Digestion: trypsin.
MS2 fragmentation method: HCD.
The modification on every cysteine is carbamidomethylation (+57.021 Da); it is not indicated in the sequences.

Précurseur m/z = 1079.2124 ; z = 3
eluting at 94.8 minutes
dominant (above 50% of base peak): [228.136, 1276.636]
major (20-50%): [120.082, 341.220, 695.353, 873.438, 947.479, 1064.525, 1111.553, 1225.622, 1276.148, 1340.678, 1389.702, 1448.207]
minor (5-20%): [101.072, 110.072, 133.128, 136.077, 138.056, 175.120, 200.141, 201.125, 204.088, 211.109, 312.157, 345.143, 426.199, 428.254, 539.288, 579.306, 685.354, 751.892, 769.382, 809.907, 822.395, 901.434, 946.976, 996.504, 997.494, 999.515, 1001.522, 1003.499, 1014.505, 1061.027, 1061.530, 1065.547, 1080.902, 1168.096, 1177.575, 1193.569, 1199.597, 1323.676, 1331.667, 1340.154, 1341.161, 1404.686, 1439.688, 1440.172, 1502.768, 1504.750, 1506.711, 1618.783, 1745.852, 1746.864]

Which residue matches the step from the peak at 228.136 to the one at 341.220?
The match is leucine or isoleucine (L/I): gap 113.084, residue mass 113.084.

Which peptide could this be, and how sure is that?
INLSEQTDITDLFGADLPVEGGKGGEFAWR (high)

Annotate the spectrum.
imm Q (101.072); imm F (120.082); y1 (175.120); a2 (200.141); internal LS (201.125); b2-NH3 (211.109); b2 (228.136); b3 (341.220); internal SEQ (345.143); b4 (428.254); b5-H2O (539.288); y4 (579.306); b6 (685.354); y13^2+ (695.353); y14^2+ (751.892); b7-NH3 (769.382); y7 (822.395); y17^2+ (873.438); b8 (901.434); y18^2+ (946.976); y18^2+ isotope (947.479); b9-H2O (996.504); b9-NH3 (997.494); y19^2+ (1003.499); b9 (1014.505); y20^2+ (1061.027); y20^2+ isotope (1061.530); y10 (1064.525); y21^2+ (1111.553); y22^2+ (1168.096); y11 (1193.569); y23^2+ (1225.622); y24^2+ (1276.148); y25-NH3^2+ (1331.667); y25^2+ (1340.154); y13 (1389.702); y26^2+ (1404.686); y27-NH3^2+ (1439.688); y27^2+ (1448.207); y14 (1502.768); y28^2+ (1504.750); b15 (1618.783); y17 (1745.852); y17 isotope (1746.864)

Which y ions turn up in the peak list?
y1, y4, y7, y10, y11, y13, y14, y17, y18, y19, y20, y21, y22, y23, y24, y25, y26, y27 and y28.

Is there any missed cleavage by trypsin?
1 skipped, after K23.